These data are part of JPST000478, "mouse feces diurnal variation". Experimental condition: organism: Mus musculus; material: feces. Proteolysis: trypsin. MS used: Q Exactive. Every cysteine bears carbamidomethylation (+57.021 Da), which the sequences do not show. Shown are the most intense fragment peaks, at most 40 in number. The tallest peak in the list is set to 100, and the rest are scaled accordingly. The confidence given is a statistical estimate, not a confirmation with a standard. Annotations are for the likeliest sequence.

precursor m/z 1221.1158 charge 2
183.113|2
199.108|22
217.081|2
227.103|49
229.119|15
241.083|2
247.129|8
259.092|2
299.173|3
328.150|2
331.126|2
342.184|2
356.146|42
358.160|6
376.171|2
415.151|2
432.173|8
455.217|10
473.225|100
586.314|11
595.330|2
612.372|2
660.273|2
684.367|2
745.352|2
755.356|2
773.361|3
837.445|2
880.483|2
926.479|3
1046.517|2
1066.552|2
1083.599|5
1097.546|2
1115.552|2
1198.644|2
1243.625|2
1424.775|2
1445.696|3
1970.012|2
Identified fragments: 247.13 (y2) | 376.17 (y3) | 473.23 (y4) | 586.31 (y5) | 1198.64 (y11) | 331.13 (b3) | 432.17 (b4) | 660.27 (b6) | 773.36 (b7) | 1115.55 (b11) | 1243.63 (b13) | 229.12 (y2-H2O) | 358.16 (y3-H2O) | 455.22 (y4-H2O) | 415.15 (b4-NH3) | 755.36 (b7-H2O) | 1097.55 (b11-H2O) | 199.11 (internal TP) | 217.08 (internal DT) | 227.10 (internal PE) | 241.08 (internal EE-H2O) | 259.09 (internal EE) | 299.17 (internal LNA) | 342.18 (internal PMI) | 356.15 (internal PEE)
Likeliest peptide: TNDTPMIGTLAGANSLLNALPEEV
ID confidence: 90%
Modifications: none; Theoretical neutral mass: 2440.2156 Da; Precursor error: +0.6 ppm; Bond coverage: 10 of 23; Neutral mass: 2440.217 Da; Termini: one end was not made by the enzyme